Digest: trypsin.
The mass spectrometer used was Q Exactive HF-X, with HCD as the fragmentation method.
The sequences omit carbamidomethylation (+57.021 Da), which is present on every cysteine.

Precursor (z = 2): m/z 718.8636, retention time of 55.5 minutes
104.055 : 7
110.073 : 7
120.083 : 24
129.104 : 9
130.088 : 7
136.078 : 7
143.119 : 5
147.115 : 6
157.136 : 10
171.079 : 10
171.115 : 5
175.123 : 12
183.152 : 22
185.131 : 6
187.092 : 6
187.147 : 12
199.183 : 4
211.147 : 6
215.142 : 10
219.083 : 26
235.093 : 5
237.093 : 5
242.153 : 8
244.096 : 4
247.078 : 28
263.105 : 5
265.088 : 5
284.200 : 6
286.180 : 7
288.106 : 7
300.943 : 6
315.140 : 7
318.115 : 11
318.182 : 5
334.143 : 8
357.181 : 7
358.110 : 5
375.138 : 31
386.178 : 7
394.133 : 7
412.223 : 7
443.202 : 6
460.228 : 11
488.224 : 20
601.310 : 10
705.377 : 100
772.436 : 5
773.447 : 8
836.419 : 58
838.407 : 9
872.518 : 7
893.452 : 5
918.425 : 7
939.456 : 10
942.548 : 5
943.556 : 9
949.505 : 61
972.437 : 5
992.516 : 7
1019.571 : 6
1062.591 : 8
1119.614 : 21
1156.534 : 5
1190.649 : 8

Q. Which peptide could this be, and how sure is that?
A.
1. DMAGLLMPQAAYR (prob. 0.99)

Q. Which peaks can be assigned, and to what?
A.
y1	175.123
y6	705.377
y7	836.419
y8	949.505
y9	1062.591
y10	1119.614
y11	1190.649
b2	247.078
b3	318.115
b4	375.138
b5	488.224
b6	601.310
b9-H2O	939.456
a2	219.083
a5	460.228
internal GL-CO	143.119
internal GL	171.115
internal AGL	242.153
internal GLL	284.200
immonium M	104.055
immonium Y	136.078